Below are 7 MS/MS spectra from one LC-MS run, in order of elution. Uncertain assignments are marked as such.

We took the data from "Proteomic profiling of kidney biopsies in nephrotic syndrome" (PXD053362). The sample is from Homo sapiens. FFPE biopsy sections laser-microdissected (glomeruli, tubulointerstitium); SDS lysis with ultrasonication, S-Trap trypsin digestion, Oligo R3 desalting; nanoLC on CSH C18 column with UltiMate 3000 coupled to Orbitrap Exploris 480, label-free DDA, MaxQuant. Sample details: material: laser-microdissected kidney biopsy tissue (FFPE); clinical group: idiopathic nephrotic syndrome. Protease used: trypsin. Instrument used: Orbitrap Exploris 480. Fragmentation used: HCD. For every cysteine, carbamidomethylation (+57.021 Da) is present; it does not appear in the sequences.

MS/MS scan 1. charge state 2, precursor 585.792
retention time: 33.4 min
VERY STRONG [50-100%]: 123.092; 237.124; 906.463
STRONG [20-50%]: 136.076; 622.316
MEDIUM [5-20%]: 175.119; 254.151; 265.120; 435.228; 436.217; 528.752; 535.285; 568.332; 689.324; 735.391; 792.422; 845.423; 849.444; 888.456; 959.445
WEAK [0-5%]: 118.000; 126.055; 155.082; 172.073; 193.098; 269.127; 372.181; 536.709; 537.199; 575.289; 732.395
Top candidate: TYGGGLSVSSSR (secure)
Mods: none; Matched intensity: 66%
Assigned peaks: 136.076 Y immonium | 172.073 internal GGG | 175.119 y1 | 237.124 a2 | 265.120 b2 | 436.217 y4 | 535.285 y5 | 622.316 y6 | 735.391 y7 | 792.422 y8 | 849.444 y9 | 888.456 y10-H2O | 906.463 y10

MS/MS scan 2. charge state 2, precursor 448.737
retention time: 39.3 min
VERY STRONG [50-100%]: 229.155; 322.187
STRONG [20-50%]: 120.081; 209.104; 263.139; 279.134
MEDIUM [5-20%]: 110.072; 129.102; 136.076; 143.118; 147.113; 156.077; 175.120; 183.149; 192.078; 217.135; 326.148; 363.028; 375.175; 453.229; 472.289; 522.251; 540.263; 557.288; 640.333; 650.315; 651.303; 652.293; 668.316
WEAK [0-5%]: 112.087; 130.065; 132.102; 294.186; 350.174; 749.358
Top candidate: AHLMSQPL (secure)
Mods: none; Matched intensity: 55%
Assigned peaks: 110.072 H immonium | 132.102 y1 | 209.104 b2 | 229.155 y2 | 322.187 b3 | 326.148 b6-NH3(2+) | 453.229 b4 | 522.251 b5-H2O | 540.263 b5 | 650.315 b6-H2O | 668.316 b6

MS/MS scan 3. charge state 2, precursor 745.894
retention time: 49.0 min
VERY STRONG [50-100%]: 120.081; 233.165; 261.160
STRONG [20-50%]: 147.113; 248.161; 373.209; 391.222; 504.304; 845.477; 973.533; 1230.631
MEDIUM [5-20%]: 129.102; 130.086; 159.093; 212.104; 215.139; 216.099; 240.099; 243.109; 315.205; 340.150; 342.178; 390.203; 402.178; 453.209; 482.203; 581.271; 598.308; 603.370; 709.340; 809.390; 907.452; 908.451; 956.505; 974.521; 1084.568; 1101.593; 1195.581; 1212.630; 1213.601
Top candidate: FLEQQNQVLE(me)TK (probable)
Mods: methylation on E10; Matched intensity: 76%
Assigned peaks: 120.081 F immonium | 129.102 y1-H2O | 130.086 y1-NH3 | 147.113 y1 | 233.165 a2 | 243.109 internal QN | 248.161 y2 | 261.160 b2 | 342.178 internal NQV | 373.209 y3-H2O | 390.203 b3 | 391.222 y3 | 504.304 y4 | 603.370 y5 | 845.477 y7 | 956.505 y8-NH3 | 973.533 y8 | 1084.568 y9-NH3 | 1101.593 y9 | 1212.630 y10-H2O | 1213.601 y10-NH3 | 1230.631 y10

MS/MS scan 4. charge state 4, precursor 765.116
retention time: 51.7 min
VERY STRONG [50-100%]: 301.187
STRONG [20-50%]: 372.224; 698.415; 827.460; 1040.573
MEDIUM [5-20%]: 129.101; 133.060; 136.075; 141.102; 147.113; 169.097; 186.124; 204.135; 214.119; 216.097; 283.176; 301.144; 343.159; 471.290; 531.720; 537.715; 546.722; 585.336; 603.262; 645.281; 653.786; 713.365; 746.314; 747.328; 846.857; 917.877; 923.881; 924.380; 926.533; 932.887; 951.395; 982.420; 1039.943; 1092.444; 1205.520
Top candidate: NHK(hex)EEMSQLTGQNSGDVNVEINVAPGK (outside chance)
Assigned peaks: 129.101 y1-H2O | 141.102 internal AP-CO | 147.113 y1 | 169.097 internal AP | 186.124 y2-H2O | 204.135 y2 | 214.119 internal VN | 216.097 internal SQ | 283.176 y3-H2O | 301.187 y3 | 343.159 internal NVE | 372.224 y4 | 471.290 y5 | 585.336 y6 | 698.415 y7 | 827.460 y8 | 926.533 y9 | 951.395 b16-NH3(2+) | 1040.573 y10

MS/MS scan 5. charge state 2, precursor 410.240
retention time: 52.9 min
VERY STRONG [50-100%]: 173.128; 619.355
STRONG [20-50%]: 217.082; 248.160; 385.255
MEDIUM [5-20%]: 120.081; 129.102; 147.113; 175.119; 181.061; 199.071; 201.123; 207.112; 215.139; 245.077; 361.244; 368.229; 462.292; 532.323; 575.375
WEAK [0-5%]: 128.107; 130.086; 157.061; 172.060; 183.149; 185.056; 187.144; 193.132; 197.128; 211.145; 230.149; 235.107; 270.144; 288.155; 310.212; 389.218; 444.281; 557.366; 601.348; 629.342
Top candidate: SLSFPIR (probable)
Mods: none; Matched intensity: 60%
Assigned peaks: 120.081 F immonium | 173.128 a2 | 175.119 y1 | 183.149 internal PI-CO | 201.123 b2 | 207.112 internal SF-CO | 211.145 internal PI | 235.107 internal SF | 270.144 b3-H2O | 288.155 b3 | 368.229 y3-NH3 | 385.255 y3 | 532.323 y4 | 601.348 y5-H2O | 619.355 y5

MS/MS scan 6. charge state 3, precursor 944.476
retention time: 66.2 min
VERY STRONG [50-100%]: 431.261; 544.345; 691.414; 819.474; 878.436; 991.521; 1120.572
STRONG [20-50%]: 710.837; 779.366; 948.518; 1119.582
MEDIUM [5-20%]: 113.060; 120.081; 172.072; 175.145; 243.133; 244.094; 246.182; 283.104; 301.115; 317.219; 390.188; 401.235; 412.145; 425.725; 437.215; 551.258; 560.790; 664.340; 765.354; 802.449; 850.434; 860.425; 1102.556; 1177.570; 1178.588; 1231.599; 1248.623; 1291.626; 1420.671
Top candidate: no reliable match

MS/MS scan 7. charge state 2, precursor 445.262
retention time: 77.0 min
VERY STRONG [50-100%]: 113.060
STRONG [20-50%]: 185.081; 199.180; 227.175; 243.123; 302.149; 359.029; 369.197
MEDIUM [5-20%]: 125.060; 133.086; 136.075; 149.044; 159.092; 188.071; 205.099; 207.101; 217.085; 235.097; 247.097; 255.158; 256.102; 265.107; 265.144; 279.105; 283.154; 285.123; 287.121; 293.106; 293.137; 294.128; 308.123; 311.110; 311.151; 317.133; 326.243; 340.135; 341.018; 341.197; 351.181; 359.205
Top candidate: LLVVYPW (probable)
Mods: none; Matched intensity: 20%
Assigned peaks: 136.075 Y immonium | 159.092 W immonium | 199.180 a2 | 205.099 y1 | 227.175 b2 | 302.149 y2 | 326.243 b3